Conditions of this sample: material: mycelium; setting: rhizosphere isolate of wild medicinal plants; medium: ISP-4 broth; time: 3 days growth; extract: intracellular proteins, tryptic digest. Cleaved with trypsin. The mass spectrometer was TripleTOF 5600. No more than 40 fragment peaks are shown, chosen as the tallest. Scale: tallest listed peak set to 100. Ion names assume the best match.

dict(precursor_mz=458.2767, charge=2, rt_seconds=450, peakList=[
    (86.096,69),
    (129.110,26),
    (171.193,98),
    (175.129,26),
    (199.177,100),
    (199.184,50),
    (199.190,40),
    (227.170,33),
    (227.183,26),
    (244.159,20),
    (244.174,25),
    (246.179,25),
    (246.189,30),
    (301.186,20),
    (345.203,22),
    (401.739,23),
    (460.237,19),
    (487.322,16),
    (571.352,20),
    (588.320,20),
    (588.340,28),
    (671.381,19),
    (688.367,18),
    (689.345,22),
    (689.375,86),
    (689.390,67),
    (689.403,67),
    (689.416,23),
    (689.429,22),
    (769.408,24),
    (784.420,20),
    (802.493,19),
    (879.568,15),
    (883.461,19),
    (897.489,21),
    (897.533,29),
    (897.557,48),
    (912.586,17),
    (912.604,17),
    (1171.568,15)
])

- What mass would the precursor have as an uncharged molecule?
  914.539 Da. Working: subtract the proton mass 1.00728 from the m/z, then multiply by 2.

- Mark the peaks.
  460.237: y(4), 588.340: y(5), 689.390: y(6), 345.203: y(6)++, 401.739: y(7)++, 571.352: b(5), 671.381: y(6)-H2O, 199.177: a(2), 86.096: immonium L/I

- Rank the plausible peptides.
  LITKDTPK (99%)

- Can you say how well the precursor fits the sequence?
  Referenced to the computed m/z of 458.2791, the error is -5.3 ppm.

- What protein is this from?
  ATP-dependent zinc metalloprotease FtsH (hflB, A0A423UYG7), residues 162 to 169.

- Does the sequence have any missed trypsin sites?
  1, after K4.

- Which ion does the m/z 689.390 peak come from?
  m/z 689.390, ion y(6), the last 6 residues (TKDTPK), charge 1+.